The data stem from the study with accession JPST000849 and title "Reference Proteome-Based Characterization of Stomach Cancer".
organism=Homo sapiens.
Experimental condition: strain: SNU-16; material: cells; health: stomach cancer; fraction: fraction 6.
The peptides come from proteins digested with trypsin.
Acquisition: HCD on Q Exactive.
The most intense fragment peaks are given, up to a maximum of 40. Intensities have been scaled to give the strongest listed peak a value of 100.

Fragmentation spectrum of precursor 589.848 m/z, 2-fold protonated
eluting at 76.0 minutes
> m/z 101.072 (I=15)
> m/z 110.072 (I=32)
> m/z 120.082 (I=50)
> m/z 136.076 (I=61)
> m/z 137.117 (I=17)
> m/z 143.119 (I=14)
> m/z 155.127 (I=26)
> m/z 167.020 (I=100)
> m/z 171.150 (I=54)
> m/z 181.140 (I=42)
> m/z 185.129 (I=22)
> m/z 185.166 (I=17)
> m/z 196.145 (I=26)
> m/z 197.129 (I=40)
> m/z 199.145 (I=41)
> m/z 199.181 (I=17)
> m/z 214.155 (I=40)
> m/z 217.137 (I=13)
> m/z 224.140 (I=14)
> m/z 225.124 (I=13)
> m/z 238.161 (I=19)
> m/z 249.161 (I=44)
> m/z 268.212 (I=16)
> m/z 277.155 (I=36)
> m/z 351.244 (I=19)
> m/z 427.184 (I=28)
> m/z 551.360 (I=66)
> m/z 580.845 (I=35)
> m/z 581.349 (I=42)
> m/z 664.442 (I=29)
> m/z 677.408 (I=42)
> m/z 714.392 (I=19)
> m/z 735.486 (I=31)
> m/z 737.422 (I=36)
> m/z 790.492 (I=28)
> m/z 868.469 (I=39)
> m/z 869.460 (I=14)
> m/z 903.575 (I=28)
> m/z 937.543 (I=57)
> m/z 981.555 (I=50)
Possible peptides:
* QLSDAISIIGR(+6) | very strong
Mods: a heavy SILAC label on R11; Monoisotopic mass: 1177.6762 Da; Explained intensity: 34%; Bonds covered: 7 of 10; From protein: Exportin-2 (CSE1L, P55060); Location: 110-120; Organism: Homo sapiens
Explained peaks:
101.072 a1
181.140 y1
214.155 a2
224.140 b2-H2O
225.124 b2-NH3
238.161 y2
351.244 y3
427.184 b4-NH3
551.360 y5
580.845 prec-H2O^2
581.349 prec-H2O^2+i
664.442 y6
735.486 y7
937.543 y9